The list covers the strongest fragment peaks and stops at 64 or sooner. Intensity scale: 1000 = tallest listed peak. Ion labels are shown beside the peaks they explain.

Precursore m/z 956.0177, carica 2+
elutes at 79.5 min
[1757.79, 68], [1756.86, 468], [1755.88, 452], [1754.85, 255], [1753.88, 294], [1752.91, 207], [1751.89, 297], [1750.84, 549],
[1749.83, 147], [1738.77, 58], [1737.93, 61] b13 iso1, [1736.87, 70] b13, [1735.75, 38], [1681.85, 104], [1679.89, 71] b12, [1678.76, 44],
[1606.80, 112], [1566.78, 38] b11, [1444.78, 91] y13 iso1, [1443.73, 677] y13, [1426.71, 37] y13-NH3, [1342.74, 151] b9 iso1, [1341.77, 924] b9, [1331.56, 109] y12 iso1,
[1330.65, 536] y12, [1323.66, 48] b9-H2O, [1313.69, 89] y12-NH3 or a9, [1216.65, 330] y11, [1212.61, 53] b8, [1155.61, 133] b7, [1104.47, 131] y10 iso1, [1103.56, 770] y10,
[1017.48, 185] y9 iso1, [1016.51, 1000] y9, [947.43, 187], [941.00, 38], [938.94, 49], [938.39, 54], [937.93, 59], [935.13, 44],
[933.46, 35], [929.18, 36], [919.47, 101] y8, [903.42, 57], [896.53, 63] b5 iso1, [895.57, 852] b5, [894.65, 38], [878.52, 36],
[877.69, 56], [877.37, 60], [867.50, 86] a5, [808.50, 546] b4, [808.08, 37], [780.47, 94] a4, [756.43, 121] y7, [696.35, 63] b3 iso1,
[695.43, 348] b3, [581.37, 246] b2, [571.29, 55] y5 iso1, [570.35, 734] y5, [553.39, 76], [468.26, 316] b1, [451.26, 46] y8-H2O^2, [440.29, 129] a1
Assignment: (+304.21)-YLNLSPYGEPQLGR, confident
Mods: a TMTpro tag on the N-terminus
Matched intensity: 70%
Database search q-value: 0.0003
Protein's organism: Streptomyces formicae
Precursor neutral mass: 1910.021 Da

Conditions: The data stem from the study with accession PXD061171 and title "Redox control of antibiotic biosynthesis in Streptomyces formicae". The sample under study is from Streptomyces formicae. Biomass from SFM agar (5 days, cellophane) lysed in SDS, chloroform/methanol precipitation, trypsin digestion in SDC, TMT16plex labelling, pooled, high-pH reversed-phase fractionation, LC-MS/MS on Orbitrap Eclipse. Recorded for this sample: material: whole-cell biomass; medium: SFM agar; time: 5 days growth. The digesting enzyme was trypsin. How were the spectra acquired? On Orbitrap Eclipse, using CID. Fragment masses are of low resolution, good to about 0.5 m/z.